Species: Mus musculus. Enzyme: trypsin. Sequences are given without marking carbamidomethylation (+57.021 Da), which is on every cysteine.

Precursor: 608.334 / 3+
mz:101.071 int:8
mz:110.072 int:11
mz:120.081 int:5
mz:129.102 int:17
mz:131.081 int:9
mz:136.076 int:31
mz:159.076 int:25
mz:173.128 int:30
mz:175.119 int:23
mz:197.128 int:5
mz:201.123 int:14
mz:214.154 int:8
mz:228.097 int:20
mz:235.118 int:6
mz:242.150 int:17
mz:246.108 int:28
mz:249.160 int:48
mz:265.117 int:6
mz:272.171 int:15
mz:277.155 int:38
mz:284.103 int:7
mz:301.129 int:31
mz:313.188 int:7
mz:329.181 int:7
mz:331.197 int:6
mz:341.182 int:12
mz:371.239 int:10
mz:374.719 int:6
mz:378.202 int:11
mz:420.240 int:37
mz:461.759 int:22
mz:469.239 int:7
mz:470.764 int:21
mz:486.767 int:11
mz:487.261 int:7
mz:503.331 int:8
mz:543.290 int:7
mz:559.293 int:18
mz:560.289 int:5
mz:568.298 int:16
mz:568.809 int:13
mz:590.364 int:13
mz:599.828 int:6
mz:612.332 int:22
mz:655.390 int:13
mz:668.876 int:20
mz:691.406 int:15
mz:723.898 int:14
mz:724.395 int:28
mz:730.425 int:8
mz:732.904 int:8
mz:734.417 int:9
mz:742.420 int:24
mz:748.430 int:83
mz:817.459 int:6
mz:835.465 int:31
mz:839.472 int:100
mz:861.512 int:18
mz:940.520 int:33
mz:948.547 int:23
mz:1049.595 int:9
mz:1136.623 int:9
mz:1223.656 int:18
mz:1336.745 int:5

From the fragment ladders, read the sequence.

The precursor ion (m/z 608.334, charge 3+) has a neutral mass of 1821.980 Da.

In the y series, reading runs from the C-terminus and begins at water plus a proton (19.018):
y1 175.119: +156.101 = R
y? 503.331: +328.212 = an unassigned stretch
y? 590.364: +87.033 = S
y? 691.406: +101.042 = T
y? 748.430: +57.024 = G
y? 861.512: +113.082 = L/I
y? 948.547: +87.035 = S
y? 1049.595: +101.048 = T
y? 1136.623: +87.028 = S
y? 1223.656: +87.033 = S
y? 1336.745: +113.089 = L/I
Beyond the last y ion, up to the whole peptide (MH+): 486.24 = an unassigned stretch

b series (read from the N-terminus; start 1.007, a proton):
b2 159.076: +158.069 = possibly A + S, or G + T
b3 246.108: +87.032 = S

The complement of y 1336.745 lies 241.14 from b 246.108: possibly L/I + Q

So far the sequence reads (158.069 Da)S(241.14 Da)LSSTSLGTS(328.212 Da)R, with masses in place of the unread parts. I and L are not distinguished.

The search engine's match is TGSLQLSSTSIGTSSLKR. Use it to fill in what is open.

158.069: TG, 158.069 by calculation
241.14: LQ, 241.143 by calculation
328.212: SLK, 328.211 by calculation
Whole peptide: calculated 1821.980 Da, measured 1821.980.

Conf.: firm
Fragment matches: y7 at 748.43; b3 at 246.11; y14-NH3^2+ at 724.40; b2 at 159.08; y1 at 175.12; y9 at 948.55; y12^2+ at 612.33; y13^2+ at 668.88; b3-H2O at 228.10; y12 at 1223.66; y8 at 861.51; y6 at 691.41; y14-H2O^2+ at 723.90; y5 at 590.36; b4-H2O at 341.18; y10 at 1049.60; a2 at 131.08; y11 at 1136.62; Imm-Q at 101.07; y14^2+ at 732.90; y4 at 503.33; y7-H2O at 730.43; SLQ internal at 329.18; b5-H2O at 469.24; y7^2+ at 374.72; y13 at 1336.75
Another precursor seems to contribute: LYTPSGNIVPR, charge 2, m/z 608.84; its peaks: y2 at 272.17; b2 at 277.16; y3 at 371.24; b3 at 378.20; y6 at 655.39; y7 at 742.42; y8 at 839.47; y9 at 940.52